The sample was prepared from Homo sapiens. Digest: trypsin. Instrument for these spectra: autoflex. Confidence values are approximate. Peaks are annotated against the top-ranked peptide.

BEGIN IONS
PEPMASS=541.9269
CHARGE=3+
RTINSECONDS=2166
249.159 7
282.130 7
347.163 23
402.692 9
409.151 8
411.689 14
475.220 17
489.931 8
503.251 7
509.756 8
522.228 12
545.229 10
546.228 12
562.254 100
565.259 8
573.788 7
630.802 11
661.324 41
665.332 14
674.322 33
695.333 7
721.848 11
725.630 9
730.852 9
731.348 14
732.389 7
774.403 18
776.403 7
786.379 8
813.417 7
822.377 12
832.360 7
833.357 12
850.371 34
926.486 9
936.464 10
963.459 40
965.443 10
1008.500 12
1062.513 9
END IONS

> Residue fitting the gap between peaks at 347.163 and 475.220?
The gap equals 128.057 and corresponds to glutamine (Q), which has a residue mass of 128.059.

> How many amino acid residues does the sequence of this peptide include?
Length: 14 residues.

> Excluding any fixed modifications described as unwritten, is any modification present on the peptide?
Negative.

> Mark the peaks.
[(249.159, "a2"), (347.163, "y3"), (475.220, "y4"), (545.229, "y5-NH3"), (562.254, "y5"), (630.802, "y11++"), (661.324, "y6"), (674.322, "y12++"), (721.848, "y13-H2O++"), (730.852, "y13++"), (731.348, "y13++ isotope"), (774.403, "y7"), (822.377, "a7"), (832.360, "b7-H2O"), (850.371, "b7"), (963.459, "b8"), (1008.500, "y9"), (1062.513, "b9")]

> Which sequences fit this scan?
1. YLSDHSFLVSQGDR - 99%

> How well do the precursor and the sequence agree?
With a calculated m/z of 541.9302, the error comes to -6.2 ppm.

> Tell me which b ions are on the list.
b7, b8 and b9.

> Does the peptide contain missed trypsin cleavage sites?
No.

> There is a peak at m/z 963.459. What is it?
The peak at m/z 963.459 comes from b8, that is, the first 8 residues (YLSDHSFL), charge 1+.